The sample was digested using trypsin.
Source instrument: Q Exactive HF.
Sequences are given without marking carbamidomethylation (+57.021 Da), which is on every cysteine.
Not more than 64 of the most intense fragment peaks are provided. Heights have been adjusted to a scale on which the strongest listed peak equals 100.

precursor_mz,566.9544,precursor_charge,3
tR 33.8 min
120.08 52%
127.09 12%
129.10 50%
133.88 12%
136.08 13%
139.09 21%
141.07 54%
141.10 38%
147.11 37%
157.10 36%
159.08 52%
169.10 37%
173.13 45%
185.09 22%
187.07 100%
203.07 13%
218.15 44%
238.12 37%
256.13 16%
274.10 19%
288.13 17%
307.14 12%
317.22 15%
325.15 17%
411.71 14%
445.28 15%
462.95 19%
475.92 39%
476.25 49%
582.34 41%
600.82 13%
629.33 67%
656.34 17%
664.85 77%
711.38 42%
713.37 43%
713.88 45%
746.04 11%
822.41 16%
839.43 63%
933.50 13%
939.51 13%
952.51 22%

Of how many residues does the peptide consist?
The peptide is 16 residues long.

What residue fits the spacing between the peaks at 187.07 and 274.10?
It works out to 87.03, which fits serine (S) (residue mass 87.03).

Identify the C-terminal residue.
That is lysine (K).

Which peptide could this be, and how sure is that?
ADSPAGTFLQEHQVAK [very high]

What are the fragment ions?
* 147.11 = y1
* 218.15 = y2
* 317.22 = y3
* 445.28 = y4
* 582.34 = y5
* 711.38 = y6
* 839.43 = y7
* 952.51 = y8
* 600.82 = y10^2
* 629.33 = y11^2
* 664.85 = y12^2
* 713.37 = y13^2
* 475.92 = y13^3
* 187.07 = b2
* 274.10 = b3
* 129.10 = y1-18
* 822.41 = y7-17
* 411.71 = y7-17^2
* 656.34 = y12-17^2
* 159.08 = a2
* 141.10 = internal-PA-28
* 157.10 = internal-SP-28
* 169.10 = internal-PA
* 185.09 = internal-SP
* 238.12 = internal-SPA-18
* 256.13 = internal-SPA
* 120.08 = imm F
* 476.25 = y13^3 M+1
* 713.88 = y13^2 M+1